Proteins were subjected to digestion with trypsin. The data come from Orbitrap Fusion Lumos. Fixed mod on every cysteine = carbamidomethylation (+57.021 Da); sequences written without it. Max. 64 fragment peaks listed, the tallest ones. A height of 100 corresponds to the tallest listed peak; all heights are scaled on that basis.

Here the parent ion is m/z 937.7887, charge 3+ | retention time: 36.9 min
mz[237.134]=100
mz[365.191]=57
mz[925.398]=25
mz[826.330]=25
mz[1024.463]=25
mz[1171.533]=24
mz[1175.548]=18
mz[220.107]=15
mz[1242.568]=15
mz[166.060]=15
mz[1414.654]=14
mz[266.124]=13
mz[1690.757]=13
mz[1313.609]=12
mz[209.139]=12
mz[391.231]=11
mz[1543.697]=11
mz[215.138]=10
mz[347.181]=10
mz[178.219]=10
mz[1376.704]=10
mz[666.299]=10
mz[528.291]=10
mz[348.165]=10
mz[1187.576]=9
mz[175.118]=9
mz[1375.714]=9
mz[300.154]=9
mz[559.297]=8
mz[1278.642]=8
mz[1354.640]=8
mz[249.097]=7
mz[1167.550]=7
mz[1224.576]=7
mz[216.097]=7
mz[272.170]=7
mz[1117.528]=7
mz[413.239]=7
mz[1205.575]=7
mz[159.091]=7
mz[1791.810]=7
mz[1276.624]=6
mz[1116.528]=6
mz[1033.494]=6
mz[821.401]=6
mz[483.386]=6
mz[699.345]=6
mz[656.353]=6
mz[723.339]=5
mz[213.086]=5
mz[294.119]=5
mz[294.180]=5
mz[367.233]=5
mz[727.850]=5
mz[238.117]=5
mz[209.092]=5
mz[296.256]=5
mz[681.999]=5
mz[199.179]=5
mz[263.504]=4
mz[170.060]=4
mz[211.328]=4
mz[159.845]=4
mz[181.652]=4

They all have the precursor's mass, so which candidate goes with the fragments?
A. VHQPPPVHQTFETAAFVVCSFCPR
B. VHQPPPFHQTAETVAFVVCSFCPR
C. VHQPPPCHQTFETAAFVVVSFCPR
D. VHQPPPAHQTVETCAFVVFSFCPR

A.

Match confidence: 90%
Ions assigned: 237.13 (b2); 365.19 (b3); 925.40 (y7); 826.33 (y6); 1024.46 (y8); 1171.53 (y9); 1175.55 (y20++); 1242.57 (y10); 1414.65 (y12); 266.12 (int(HQ)); 1690.76 (y14); 1313.61 (y11); 209.14 (a2); 391.23 (int(PPPV)); 1543.70 (y13); 347.18 (b3-H2O); 666.30 (y5); 528.29 (int(PPPVH)); 348.17 (b3-NH3); 175.12 (y1); 559.30 (b5); 272.17 (y2); 1791.81 (y15); 699.35 (b12++); 656.35 (b6); 294.18 (int(PPV))